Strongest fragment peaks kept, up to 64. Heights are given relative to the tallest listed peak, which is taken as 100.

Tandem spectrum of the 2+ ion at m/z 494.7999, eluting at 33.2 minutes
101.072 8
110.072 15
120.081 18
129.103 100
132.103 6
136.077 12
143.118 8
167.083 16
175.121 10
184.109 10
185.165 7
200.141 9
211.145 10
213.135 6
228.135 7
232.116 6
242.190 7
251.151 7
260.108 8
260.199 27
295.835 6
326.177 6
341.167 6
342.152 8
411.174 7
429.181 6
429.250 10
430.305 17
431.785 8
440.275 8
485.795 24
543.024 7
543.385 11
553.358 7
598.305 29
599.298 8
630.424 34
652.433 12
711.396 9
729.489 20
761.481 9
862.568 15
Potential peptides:
  QMVSLGLKL (0.99)
PTMs: none
Elemental formula: C44H81N11O12S
Calculated mass: 987.5787 Da
Intensity explained: 43%
Bond coverage: 6 of 8
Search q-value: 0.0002
From protein: NADPH-dependent FMN reductase (DEACI_0881, A0A8S0W6Y0)
Protein positions: 177-185
Residues whose order the peaks leave open: Q1-M2, G6-L7
Annotation:
101.072 8 a1
110.072 15 unknown
120.081 18 unknown
129.103 100 unknown
132.103 6 y1
136.077 12 unknown
143.118 8 unknown
167.083 16 unknown
175.121 10 unknown
184.109 10 unknown
185.165 7 unknown
200.141 9 unknown
211.145 10 unknown
213.135 6 unknown
228.135 7 unknown
232.116 6 a2
242.190 7 y2-H2O
251.151 7 unknown
260.108 8 b2
260.199 27 y2
295.835 6 unknown
326.177 6 unknown
341.167 6 b3-H2O
342.152 8 b3-NH3
411.174 7 unknown
429.181 6 b4-NH3
429.250 10 b8^2
430.305 17 y4
431.785 8 unknown
440.275 8 unknown
485.795 24 precursor-H2O^2
543.024 7 unknown
543.385 11 y5
553.358 7 unknown
598.305 29 b6-H2O
599.298 8 b6-NH3
630.424 34 y6
652.433 12 unknown
711.396 9 b7-H2O
729.489 20 y7
761.481 9 unknown
862.568 15 unknown
Likely co-fragmented peptide: LVKEGFDIHPEVMIPLVIHKR [z=5] - y1 = 175.121, y3 = 440.275, y4 = 553.358, y5 = 652.433, y7 = 862.568

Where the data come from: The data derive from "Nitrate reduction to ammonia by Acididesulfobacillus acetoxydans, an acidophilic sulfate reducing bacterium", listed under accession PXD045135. The sample derives from Acididesulfobacillus acetoxydans. The sample: strain: DSM 29876; material: cells; medium: anoxic basal medium with glycerol and yeast extract; time: mid-exponential phase; treatment: nitrate as electron acceptor (20 mM nitrate). Enzymatic digestion was performed using trypsin. Mass spectrometer: Orbitrap Exploris 480. Fragmentation method: HCD.